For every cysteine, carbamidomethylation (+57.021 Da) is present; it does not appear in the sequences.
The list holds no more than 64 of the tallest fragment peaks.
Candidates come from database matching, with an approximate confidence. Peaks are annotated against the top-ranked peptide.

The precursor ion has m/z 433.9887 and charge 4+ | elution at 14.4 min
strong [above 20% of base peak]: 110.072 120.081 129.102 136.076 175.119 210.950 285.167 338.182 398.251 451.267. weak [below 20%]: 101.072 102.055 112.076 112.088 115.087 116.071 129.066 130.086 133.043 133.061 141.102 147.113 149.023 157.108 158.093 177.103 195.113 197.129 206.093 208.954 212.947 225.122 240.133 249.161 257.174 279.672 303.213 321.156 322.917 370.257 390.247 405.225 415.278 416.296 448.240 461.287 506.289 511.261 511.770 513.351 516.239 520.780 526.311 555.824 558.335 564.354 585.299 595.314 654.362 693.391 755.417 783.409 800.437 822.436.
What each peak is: 175.119: y1 +R, 338.182: y2 +Y, 451.267: y3 +L, 564.354: y4 +L, 693.391: y5 +E, 822.436: y6 +E, 285.167: b2 +RQ, 398.251: b3 +L, 526.311: b4 +Q, 654.362: b5 +Q, 783.409: b6 +E, 520.780: b8++ +KE, 585.299: b9++ +E, 157.108: y1-H2O, 158.093: y1-NH3, 321.156: y2-NH3, 595.314: y9-H2O++, 511.770: b8-H2O++, 257.174: a2, 370.257: a3, 755.417: a6, 101.072: imm(Q), 102.055: imm(E), 112.088: imm(R-NH3), 136.076: imm(Y)
Interpretation: RQLQQEKEELLYR
Assignment confidence: secure
Modifications: none | Matched intensity: 46% | Bonds covered: 11 of 12 | Organism: Homo sapiens | Precursor neutral mass: 1731.926 Da

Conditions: This one is from Homo sapiens. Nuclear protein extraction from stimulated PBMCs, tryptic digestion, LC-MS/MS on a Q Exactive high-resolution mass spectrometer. Sample details: material: peripheral blood mononuclear cells; treatment: inflammatory stimulation; extract: nuclear proteins; method: Q Exactive LC-MS/MS. The proteins were cleaved with trypsin. These are HCD spectra.